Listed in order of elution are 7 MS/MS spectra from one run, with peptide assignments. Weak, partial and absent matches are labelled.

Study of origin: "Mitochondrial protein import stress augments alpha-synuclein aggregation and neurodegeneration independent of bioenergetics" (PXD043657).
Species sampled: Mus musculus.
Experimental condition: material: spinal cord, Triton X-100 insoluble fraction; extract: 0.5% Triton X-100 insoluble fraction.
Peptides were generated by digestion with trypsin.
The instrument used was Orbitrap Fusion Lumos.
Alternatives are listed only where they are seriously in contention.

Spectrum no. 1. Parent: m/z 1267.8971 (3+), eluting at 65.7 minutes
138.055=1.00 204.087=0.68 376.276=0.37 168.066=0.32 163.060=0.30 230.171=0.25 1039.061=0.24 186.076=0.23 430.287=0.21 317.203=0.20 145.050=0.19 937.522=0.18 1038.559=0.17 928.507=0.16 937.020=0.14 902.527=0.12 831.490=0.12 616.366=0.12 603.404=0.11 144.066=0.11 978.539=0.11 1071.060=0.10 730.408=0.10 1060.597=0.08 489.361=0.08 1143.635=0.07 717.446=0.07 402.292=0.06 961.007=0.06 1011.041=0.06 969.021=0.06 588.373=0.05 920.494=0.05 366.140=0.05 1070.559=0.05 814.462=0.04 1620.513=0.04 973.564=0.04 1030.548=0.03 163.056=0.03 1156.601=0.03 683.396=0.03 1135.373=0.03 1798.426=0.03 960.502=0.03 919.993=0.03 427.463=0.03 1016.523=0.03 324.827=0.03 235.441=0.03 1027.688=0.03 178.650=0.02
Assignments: 376.276 y1, 489.361 y2, 603.404 y3, 717.446 y4, 831.490 y5, 902.527 y6, 973.564 y7, 1060.597 y8, 317.203 b1, 430.287 b2, 616.366 b3, 730.408 b4, 814.462 y5-NH3, 1143.635 y9-CH4SO, 1156.601 b9-CH4SO, 402.292 a2, 588.373 a3, 138.055 HexNAc fragment oxonium, 144.066 HexNAc fragment oxonium, 168.066 HexNAc-2H2O oxonium, 186.076 HexNAc-H2O oxonium, 204.087 HexNAc oxonium, 366.140 HexHexNAc oxonium, 969.021 Y0^2+, 1070.559 Y1^2+, 230.171 whole tag, 1071.060 Y1^2+ isotope
Assignment: [TMT6plex]-SLWN[Glycan:HexNAc2Hex9]M[Oxidation]SAANNNIK[TMT6plex]
Match probability: 0.90
Cleavages seen: 12 of 12
Protein match: Oligodendrocyte-myelin glycoprotein (Omg, Q63912)

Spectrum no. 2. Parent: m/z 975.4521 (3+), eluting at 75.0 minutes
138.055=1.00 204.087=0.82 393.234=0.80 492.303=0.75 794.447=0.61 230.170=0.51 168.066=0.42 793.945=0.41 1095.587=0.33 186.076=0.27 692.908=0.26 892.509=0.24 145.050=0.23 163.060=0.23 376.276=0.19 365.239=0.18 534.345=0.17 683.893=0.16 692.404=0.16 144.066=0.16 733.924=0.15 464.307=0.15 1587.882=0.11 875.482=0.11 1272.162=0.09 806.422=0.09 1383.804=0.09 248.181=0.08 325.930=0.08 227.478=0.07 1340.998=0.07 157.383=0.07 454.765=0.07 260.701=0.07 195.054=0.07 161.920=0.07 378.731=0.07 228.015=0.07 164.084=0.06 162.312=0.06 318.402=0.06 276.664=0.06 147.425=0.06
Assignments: 376.276 y1, 534.345 y3, 892.509 y6, 393.234 b1, 492.303 b2, 875.482 y6-NH3, 365.239 a1, 464.307 a2, 138.055 HexNAc fragment oxonium, 144.066 HexNAc fragment oxonium, 168.066 HexNAc-2H2O oxonium, 186.076 HexNAc-H2O oxonium, 204.087 HexNAc oxonium, 692.404 Y0^2+, 793.945 Y1^2+, 1383.804 Y0, 230.170 whole tag, 692.908 Y0^2+ isotope, 794.447 Y1^2+ isotope
Assignment: [TMT6plex]-YVPFN[Glycan:HexNAc2Hex7]GTK[TMT6plex]
Match probability: 0.90
Cleavages seen: 4 of 7
Protein match: Neurofascin (Nfasc, Q810U3)

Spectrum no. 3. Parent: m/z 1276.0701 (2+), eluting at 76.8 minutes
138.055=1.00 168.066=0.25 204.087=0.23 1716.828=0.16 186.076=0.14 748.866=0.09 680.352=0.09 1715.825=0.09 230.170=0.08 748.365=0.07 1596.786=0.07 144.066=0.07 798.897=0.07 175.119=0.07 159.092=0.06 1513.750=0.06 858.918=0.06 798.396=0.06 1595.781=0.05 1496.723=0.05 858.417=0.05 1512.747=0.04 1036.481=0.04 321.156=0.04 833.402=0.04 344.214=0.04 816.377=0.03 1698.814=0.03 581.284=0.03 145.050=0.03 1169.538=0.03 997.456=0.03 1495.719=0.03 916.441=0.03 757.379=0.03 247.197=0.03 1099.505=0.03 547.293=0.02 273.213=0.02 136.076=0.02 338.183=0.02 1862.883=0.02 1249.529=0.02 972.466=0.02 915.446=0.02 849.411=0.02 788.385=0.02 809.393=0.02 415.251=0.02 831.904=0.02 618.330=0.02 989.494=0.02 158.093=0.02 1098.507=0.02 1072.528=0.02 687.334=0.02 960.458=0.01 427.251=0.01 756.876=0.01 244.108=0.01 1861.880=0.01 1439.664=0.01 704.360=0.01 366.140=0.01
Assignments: 175.119 y1, 338.183 y2, 581.284 y4, 680.352 y5, 809.393 y6, 997.456 y8, 1098.507 y9, 1169.538 y10, 344.214 b1, 415.251 b2, 704.360 b5, 833.402 b6, 989.494 b8, 158.093 y1-NH3, 321.156 y2-NH3, 687.334 b5-NH3, 816.377 b6-NH3, 915.446 b7-NH3, 972.466 b8-NH3, 138.055 HexNAc fragment oxonium, 144.066 HexNAc fragment oxonium, 168.066 HexNAc-2H2O oxonium, 186.076 HexNAc-H2O oxonium, 204.087 HexNAc oxonium, 366.140 HexHexNAc oxonium, 756.876 Y0^2+, 858.417 Y1^2+, 1512.747 Y0, 1715.825 Y1, 1861.880 Y1+Fuc, 244.108 internal-GW, 136.076 imm. Y, 159.092 imm. W, 230.170 whole tag, 858.918 Y1^2+ isotope, 1513.750 Y0 isotope, 1716.828 Y1 isotope, 1862.883 Y1+Fuc isotope
Assignment: [TMT6plex]-N[Glycan:HexNAc2Hex3Fuc1]ATGMEVGWYR
Match probability: 0.90
Cleavages seen: 9 of 10
Protein match: Myelin-oligodendrocyte glycoprotein (Mog, Q61885)

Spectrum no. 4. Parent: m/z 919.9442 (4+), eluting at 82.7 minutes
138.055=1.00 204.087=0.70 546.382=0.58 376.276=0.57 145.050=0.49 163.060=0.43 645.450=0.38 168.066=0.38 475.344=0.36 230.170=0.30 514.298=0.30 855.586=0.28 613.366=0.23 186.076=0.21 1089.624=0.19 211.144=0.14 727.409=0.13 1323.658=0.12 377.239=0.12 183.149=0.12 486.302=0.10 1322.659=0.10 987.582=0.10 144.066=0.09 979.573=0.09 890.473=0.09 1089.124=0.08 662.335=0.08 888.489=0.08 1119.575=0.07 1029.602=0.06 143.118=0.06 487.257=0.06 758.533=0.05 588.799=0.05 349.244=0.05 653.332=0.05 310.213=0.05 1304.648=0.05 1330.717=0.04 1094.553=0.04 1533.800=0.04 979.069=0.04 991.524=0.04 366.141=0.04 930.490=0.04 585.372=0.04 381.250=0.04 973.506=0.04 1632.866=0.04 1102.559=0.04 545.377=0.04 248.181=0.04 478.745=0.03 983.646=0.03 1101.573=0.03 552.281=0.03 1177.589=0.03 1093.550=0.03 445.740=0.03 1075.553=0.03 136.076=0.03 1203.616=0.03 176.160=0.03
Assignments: 376.276 y1, 475.344 y2, 546.382 y3, 645.450 y4, 758.533 y5, 855.586 y6, 983.646 y7, 377.239 b1, 514.298 b2, 613.366 b3, 727.409 b4, 890.473 b5, 445.740 b5^2+, 991.524 b6, 1119.575 b7, 973.506 b6-H2O, 487.257 b6-H2O^2+, 1101.573 b7-H2O, 1102.559 b7-NH3, 349.244 a1, 486.302 a2, 585.372 a3, 138.055 HexNAc fragment oxonium, 144.066 HexNAc fragment oxonium, 168.066 HexNAc-2H2O oxonium, 186.076 HexNAc-H2O oxonium, 204.087 HexNAc oxonium, 366.141 HexHexNAc oxonium, 987.582 Y0^2+, 1089.124 Y1^2+, 183.149 internal-PL-CO, 211.144 internal-PL, 310.213 internal-PLV, 381.250 internal-PLVA, 136.076 imm. Y, 230.170 whole tag, 1089.624 Y1^2+ isotope
Assignment: [TMT6plex]-FHVN[Glycan:HexNAc2Hex8]YTQPLVAVK[TMT6plex]
Match probability: 0.90
Cleavages seen: 12 of 12
Protein match: Sodium/potassium-transporting ATPase subunit beta-2 (Atp1b2, P14231)

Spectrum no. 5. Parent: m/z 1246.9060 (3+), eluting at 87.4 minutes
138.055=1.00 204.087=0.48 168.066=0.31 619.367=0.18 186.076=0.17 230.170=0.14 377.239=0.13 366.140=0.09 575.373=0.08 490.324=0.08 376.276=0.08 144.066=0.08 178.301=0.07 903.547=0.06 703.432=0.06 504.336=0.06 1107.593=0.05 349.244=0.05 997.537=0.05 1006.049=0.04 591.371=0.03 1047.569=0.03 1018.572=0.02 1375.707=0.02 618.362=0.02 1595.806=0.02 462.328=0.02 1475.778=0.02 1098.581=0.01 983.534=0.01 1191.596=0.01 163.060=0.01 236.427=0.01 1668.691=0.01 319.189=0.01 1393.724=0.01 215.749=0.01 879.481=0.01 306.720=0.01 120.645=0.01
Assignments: 376.276 y1, 504.336 y2, 575.373 y3, 703.432 y4, 903.547 y6, 1018.572 y7, 377.239 b1, 490.324 b2, 619.367 b3, 879.481 b5, 1375.707 y10-NH3, 349.244 a1, 462.328 a2, 591.371 a3, 138.055 HexNAc fragment oxonium, 144.066 HexNAc fragment oxonium, 168.066 HexNAc-2H2O oxonium, 186.076 HexNAc-H2O oxonium, 204.087 HexNAc oxonium, 366.140 HexHexNAc oxonium, 1006.049 Y0^2+, 1107.593 Y1^2+, 230.170 whole tag
Assignment: [TMT6plex]-FLEPYNDSIQAQK[TMT6plex] with an N-glycan of about 1728 Da, composition not settled
Match probability: 0.90

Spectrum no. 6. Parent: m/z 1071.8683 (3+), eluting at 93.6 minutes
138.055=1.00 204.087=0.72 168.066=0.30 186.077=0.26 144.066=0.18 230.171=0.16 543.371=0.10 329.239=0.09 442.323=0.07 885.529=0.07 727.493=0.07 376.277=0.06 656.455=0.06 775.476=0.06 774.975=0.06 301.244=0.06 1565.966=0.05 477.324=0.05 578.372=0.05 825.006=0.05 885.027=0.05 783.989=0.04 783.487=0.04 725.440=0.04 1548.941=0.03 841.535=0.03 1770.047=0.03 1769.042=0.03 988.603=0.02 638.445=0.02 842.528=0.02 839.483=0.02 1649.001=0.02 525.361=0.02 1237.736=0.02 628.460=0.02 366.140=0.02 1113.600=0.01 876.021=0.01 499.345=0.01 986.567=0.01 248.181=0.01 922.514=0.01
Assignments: 376.277 y1, 477.324 y2, 578.372 y3, 725.440 y4, 839.483 y5, 1237.736 y9, 329.239 b1, 442.323 b2, 543.371 b3, 656.455 b4, 727.493 b5, 841.535 b6, 988.603 b7, 525.361 b3-H2O, 638.445 b4-H2O, 301.244 a1, 628.460 a4, 138.055 HexNAc fragment oxonium, 144.066 HexNAc fragment oxonium, 168.066 HexNAc-2H2O oxonium, 186.077 HexNAc-H2O oxonium, 204.087 HexNAc oxonium, 366.140 HexHexNAc oxonium, 783.487 Y0^2+, 885.027 Y1^2+, 986.567 Y2^2+, 1565.966 Y0, 1769.042 Y1, 230.171 whole tag, 783.989 Y0^2+ isotope, 885.529 Y1^2+ isotope, 1770.047 Y1 isotope
Assignment: [TMT6plex]-VLTLANFTTK[TMT6plex], glycosylated (about 1648 Da of glycan, composition uncertain)
Match probability: 0.90

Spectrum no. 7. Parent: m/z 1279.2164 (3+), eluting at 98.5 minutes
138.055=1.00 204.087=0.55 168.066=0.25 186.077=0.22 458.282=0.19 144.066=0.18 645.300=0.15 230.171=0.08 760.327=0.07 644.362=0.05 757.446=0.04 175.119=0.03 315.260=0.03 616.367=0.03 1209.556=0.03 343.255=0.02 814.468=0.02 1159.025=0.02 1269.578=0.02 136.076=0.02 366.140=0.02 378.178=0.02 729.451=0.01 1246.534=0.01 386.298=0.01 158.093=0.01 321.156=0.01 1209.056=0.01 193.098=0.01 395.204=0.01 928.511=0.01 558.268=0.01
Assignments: no ion series assigned
Assignment: not identified